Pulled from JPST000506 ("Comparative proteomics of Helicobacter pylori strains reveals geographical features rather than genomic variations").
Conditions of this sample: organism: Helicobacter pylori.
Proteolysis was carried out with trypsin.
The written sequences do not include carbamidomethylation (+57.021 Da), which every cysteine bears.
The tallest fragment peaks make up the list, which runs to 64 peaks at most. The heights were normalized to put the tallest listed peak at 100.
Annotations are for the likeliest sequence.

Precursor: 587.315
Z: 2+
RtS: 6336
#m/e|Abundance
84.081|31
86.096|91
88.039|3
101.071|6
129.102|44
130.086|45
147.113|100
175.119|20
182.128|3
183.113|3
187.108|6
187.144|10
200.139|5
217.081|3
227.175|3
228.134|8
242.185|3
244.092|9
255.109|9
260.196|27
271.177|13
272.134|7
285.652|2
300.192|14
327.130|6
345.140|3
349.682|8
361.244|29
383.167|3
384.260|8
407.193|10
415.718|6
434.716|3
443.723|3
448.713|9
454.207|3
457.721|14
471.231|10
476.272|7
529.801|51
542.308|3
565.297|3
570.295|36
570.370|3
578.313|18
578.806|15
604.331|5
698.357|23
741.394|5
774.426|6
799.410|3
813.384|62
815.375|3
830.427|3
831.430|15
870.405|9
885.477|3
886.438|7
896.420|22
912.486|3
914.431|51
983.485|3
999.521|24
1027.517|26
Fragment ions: 84.081 imm K-NH3, 86.096 imm L/I, 88.039 a1, 101.071 imm Q, 129.102 y1-H2O, 130.086 y1-NH3, 147.113 y1, 200.139 internal-VQ-CO, 217.081 internal-DT, 228.134 internal-VQ, 242.185 y2-H2O, 244.092 internal-QD, 255.109 b2-NH3, 260.196 y2, 272.134 b2, 285.652 b5 2+, 327.130 internal-QDT-H2O, 345.140 internal-QDT, 349.682 b6 2+, 361.244 y3, 383.167 b3-NH3, 407.193 b7 2+, 448.713 b8-H2O 2+, 454.207 b4-NH3, 457.721 b8 2+, 471.231 b4, 476.272 y4, 529.801 y9 2+, 542.308 a5, 570.295 b5, 578.313 precursor-H2O 2+, 578.806 precursor-NH3 2+, 604.331 y5, 698.357 b6, 813.384 b7, 886.438 a8, 896.420 b8-H2O, 914.431 b8, 999.521 a9, 1027.517 b9
Potential peptides:
#1 DRQAVQDTIK [0.99]
Modified residues: none | Intensity explained: 85% | Cleavages seen: 8 of 9 | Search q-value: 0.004 | Termini: one end was not made by the enzyme | Stretches of unproven order: Q3-A4